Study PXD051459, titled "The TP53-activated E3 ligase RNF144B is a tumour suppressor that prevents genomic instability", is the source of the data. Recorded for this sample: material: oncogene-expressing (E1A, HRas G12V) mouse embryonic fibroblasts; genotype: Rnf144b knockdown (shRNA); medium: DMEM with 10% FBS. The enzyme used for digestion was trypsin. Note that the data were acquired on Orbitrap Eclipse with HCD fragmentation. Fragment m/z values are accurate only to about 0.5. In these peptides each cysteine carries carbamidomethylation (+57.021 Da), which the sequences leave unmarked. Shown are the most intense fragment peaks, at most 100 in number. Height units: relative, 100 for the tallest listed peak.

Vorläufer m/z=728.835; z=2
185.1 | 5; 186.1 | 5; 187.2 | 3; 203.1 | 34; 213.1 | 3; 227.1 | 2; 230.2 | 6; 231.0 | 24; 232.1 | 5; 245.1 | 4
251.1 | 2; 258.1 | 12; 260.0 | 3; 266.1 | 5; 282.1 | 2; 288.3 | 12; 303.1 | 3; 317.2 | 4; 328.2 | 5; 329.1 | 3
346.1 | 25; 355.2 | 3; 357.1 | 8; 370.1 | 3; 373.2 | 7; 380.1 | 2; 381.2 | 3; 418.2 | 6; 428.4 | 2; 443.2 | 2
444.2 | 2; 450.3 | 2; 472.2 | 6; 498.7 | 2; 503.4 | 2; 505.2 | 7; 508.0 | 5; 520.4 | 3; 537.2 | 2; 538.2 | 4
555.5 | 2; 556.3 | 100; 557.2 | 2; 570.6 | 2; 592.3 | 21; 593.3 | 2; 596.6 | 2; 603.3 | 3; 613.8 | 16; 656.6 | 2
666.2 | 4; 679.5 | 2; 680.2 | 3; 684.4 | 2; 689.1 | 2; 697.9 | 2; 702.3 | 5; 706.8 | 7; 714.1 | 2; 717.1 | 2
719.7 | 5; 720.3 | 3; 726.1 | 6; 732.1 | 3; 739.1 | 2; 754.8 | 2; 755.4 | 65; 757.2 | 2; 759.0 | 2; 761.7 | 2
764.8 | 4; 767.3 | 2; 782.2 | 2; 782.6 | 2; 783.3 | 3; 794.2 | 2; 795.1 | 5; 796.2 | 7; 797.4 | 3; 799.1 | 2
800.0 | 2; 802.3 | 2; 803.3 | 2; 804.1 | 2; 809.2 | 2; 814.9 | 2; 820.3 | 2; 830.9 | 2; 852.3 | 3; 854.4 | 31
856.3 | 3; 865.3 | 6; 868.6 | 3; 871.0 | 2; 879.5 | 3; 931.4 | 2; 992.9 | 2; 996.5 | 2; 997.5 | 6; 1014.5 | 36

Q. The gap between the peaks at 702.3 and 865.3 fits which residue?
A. Measured gap 163.0 versus residue mass 163.1: a match to tyrosine (Y).

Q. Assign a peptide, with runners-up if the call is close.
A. TEDPCVYSSTGIK
Confidence: secure, 99%
Other candidates: none close

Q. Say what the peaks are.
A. y3 317.2; y4 418.2; y5 505.2; y6 592.3; y7 755.4; y8 854.4; y9 1014.5; y10^2 556.3; y11^2 613.8; b2 231.0; b3 346.1; b6 702.3; b7 865.3; y9-H2O 996.5; b2-H2O 213.1; b3-H2O 328.2; a2 203.1; y6 13C 593.3

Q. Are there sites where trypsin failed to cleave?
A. It has none.

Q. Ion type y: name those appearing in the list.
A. y3, y4, y5, y6, y7, y8, y9, y10 and y11.